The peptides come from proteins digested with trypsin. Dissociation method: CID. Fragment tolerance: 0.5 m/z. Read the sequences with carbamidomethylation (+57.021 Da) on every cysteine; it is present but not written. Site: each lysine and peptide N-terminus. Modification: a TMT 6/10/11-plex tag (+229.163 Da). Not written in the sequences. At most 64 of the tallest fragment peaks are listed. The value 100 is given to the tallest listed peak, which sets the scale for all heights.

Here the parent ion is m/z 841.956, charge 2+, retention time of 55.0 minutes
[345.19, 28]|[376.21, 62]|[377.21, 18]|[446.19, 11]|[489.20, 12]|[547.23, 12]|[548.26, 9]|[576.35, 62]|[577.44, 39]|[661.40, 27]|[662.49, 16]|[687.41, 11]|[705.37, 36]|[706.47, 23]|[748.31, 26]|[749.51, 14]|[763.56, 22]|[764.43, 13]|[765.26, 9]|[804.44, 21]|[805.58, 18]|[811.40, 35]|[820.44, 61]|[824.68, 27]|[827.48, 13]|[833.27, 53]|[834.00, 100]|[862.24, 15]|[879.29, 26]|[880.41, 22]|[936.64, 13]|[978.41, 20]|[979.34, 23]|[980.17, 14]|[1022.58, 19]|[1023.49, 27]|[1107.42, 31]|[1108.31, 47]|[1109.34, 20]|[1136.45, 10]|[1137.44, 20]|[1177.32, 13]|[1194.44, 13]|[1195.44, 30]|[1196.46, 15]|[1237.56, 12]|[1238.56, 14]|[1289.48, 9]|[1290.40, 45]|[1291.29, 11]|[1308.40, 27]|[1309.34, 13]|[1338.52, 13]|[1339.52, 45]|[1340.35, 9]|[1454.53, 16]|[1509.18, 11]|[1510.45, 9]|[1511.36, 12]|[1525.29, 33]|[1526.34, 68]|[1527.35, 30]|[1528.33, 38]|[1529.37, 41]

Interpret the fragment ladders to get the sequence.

The precursor sits at m/z 841.956 with charge 2+, so the neutral mass is 1681.897 Da.

Reading from the C-terminal end, the y series starts at water plus a proton (19.018):
y1 376.21: +357.19 = K(+229.16)
y2 489.20: +112.99 = L/I
y3 576.35: +87.15 = S
y4 705.37: +129.02 = E
y5 804.44: +99.07 = V
y7 1022.58: +218.14 = a gap, perhaps A + F, or A + M(+15.99), or M + S
y8 1136.45: +113.87 = N
y9 1237.56: +101.11 = T
y10 1338.52: +100.96 = T
Mass difference, last y ion to MH+: 344.38 = D with the terminal +229.16

The b-ion series, read from the N-terminus, with a start of 1.007 (one proton):
b1 345.19: +344.18 = D with the terminal +229.16
b2 446.19: +101.00 = T
b3 547.23: +101.04 = T
b4 661.40: +114.17 = N
b5 748.31: +86.91 = S
b6 879.29: +130.98 = M
b7 978.41: +99.12 = V
b8 1107.42: +129.01 = E
b9 1194.44: +87.02 = S
Interval from the last b ion to the full peptide (MH+ less H2O): 470.45 = a gap, perhaps K(+229.16) + L/I

Peptide: DTTNSMVESIK | calculated mass: 1681.896 Da. The mass differences alone cannot distinguish L from I.

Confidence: very strong
Ion assignments: y1 (376.21), y2 (489.20), y3 (576.35), y4 (705.37), y5 (804.44), y7 (1022.58), y8 (1136.45), y9 (1237.56), y10 (1338.52), b1 (345.19), b2 (446.19), b3 (547.23), b4 (661.40), b5 (748.31), b6 (879.29), b7 (978.41), b8 (1107.42), b9 (1194.44), y4-H2O (687.41), b6-NH3 (862.24), b10-H2O (1289.48), precursor-H2O++ (833.27), y1 isotope (377.21), b5 isotope (749.51)